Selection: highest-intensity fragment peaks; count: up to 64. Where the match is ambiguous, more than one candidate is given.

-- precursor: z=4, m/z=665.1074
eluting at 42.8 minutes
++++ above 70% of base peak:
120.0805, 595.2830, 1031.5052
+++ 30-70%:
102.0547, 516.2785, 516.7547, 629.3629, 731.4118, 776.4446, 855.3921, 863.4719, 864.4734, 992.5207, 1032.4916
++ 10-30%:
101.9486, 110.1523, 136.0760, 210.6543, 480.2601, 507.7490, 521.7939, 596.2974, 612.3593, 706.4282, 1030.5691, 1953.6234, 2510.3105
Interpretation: MGTKVTIVEALEQILPNEDKDVSK - 60%
Neutral mass: 2656.400 Da
Matched peaks:
m/z 1031.5052: y9
m/z 731.4118: b7
m/z 480.2601: b9^2 +VE
m/z 1030.5691: b10 +A
m/z 507.7490: y9-NH3^2
m/z 102.0547: immonium E
Probable second peptide in the scan: THNLEPYFESFINNLR [z=3] - b5 595.2830, y6 776.4446, y7 863.4719, y8 992.5207

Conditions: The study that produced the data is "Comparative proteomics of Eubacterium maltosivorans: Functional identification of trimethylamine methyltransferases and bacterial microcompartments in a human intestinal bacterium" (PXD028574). The sample was sourced from Eubacterium maltosivorans. Sample details: material: cells; medium: basal medium with 2.5 g/L peptone and 2.5 g/L yeast extract; time: late exponential phase. The digesting enzyme was trypsin. MS2 spectra: HCD, acquired on Orbitrap Exploris 480.